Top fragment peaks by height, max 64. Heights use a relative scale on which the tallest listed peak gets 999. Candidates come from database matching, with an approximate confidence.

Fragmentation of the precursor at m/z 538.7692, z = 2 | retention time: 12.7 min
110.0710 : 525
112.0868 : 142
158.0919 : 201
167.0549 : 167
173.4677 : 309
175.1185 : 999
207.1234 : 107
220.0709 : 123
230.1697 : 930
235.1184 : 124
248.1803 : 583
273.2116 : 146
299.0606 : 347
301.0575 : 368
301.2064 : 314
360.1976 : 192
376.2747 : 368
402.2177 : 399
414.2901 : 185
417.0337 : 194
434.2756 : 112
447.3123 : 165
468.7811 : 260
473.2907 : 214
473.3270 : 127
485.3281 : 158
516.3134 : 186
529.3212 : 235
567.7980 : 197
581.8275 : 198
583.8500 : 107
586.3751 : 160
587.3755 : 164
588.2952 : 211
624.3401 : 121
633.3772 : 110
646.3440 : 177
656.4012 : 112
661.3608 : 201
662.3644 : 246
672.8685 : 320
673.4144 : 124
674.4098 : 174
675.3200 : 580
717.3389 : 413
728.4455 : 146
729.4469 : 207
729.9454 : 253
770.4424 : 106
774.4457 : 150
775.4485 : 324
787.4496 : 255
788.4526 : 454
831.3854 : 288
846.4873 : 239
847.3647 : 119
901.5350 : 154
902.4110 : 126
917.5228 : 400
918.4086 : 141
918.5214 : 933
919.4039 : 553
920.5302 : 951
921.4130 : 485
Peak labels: 175.12 (y1), 360.20 (y3), 675.32 (y5), 402.22 (b2), 588.30 (b3), 717.34 (b4), 831.39 (b5), 902.41 (b6), 158.09 (y1-NH3), 112.09 (imm(R-NH3)), 230.17 (tag ion)
Proposed sequence: [TMT6plex]-GDWENAR (near certain, 98%)
Mass error: -1.0 ppm
Intensity explained: 25%
Cleavages seen: 5 of 6
From protein: Exopeptidase-like protein (CTHT_0060400, G0SF10)
Residues: 819-825
Observed mass: 1075.524 Da
Probably mixed in: [TMT6plex]-AIATSNLR, 2+, precursor 537.83. Ions: 414.29 (b2), 485.33 (b3), 586.38 (b4), 661.36 (y6), 774.45 (y7), 787.45 (b6)

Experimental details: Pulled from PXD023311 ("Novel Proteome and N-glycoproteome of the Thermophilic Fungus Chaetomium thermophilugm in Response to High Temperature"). The sample comes from Thermochaetoides thermophila. Experimental condition: strain: CGMCC 3.17990; material: mycelium; medium: CCM medium; time: 3 days growth; temperature: 30, 50 and 55 °C mixed in one TMT set; fraction: 3. Enzymatic digestion was performed using trypsin. Instrument and fragmentation method: Q Exactive Plus, HCD.